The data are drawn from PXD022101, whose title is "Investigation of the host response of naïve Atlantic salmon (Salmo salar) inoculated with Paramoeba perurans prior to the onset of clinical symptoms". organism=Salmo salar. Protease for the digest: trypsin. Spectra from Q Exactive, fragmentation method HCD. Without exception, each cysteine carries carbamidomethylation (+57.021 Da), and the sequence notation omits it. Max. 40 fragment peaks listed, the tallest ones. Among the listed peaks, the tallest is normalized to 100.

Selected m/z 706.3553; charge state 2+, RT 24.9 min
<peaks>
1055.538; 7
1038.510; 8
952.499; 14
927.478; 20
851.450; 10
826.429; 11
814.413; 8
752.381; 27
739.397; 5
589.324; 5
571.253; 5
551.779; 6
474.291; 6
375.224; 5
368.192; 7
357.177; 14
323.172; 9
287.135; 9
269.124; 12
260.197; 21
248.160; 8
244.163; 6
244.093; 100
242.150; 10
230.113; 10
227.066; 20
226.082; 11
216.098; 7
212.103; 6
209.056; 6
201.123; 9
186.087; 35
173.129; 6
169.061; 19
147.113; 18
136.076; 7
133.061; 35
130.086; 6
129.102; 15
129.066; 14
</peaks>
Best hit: DQLQTSYNTLTK 70%; else DQLQTSYNTITK 25%
Observed mass: 1410.696 Da
Ion assignments (top candidate):
<peaks>
1055.538; 7 "y9"
1038.510; 8 "y9-NH3"
952.499; 14 "unknown"
927.478; 20 "y8"
851.450; 10 "unknown"
826.429; 11 "y7"
814.413; 8 "unknown"
752.381; 27 "unknown"
739.397; 5 "y6"
589.324; 5 "unknown"
571.253; 5 "unknown"
551.779; 6 "unknown"
474.291; 6 "unknown"
375.224; 5 "unknown"
368.192; 7 "unknown"
357.177; 14 "b3"
323.172; 9 "unknown"
287.135; 9 "unknown"
269.124; 12 "unknown"
260.197; 21 "unknown"
248.160; 8 "y2"
244.163; 6 "unknown"
244.093; 100 "b2"
242.150; 10 "int. QL"
230.113; 10 "int. QT"
227.066; 20 "b2-NH3"
226.082; 11 "b2-H2O"
216.098; 7 "a2"
212.103; 6 "int. QT-H2O"
209.056; 6 "unknown"
201.123; 9 "unknown"
186.087; 35 "unknown"
173.129; 6 "unknown"
169.061; 19 "unknown"
147.113; 18 "y1"
136.076; 7 "immonium Y"
133.061; 35 "unknown"
130.086; 6 "y1-NH3"
129.102; 15 "y1-H2O"
129.066; 14 "unknown"
</peaks>